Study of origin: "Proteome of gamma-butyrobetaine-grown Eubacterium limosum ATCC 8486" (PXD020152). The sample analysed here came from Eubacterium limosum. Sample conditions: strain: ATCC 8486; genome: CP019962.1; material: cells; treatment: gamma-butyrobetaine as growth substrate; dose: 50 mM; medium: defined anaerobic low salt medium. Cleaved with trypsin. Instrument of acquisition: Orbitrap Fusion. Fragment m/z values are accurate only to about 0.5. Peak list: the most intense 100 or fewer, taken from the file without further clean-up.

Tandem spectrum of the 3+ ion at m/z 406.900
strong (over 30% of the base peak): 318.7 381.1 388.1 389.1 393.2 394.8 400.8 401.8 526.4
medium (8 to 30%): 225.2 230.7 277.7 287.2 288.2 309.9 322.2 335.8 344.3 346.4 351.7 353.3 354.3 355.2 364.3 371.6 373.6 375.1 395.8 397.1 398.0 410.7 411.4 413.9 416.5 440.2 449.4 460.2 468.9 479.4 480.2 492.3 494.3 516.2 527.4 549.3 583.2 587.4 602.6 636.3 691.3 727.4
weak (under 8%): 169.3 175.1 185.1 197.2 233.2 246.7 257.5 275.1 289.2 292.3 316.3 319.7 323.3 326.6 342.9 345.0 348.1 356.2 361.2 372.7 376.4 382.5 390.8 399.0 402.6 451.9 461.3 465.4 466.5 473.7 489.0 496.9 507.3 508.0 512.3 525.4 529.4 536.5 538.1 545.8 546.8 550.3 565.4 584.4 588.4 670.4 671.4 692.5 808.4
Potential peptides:
#1 EIGVIASGVAFR | very strong, 99%
Modified residues: none; Calculated monoisotopic mass: 1217.6768 Da
Peaks accounted for: 175.1 y1, 225.2 b2-H2O, 318.7 y6(2+), 322.2 y2, 335.8 b7(2+), 354.3 y7(2+), 364.3 b8(2+), 381.1 b4-H2O, 393.2 y3, 400.8 parent-H2O(3+), 410.7 y8(2+), 413.9 b9(2+), 449.4 b10(2+), 460.2 y9(2+), 492.3 y4, 494.3 b5-H2O, 512.3 b5, 549.3 y5, 583.2 b6, 584.4 b6 13C, 636.3 y6, 670.4 b7, 671.4 b7 13C, 727.4 b8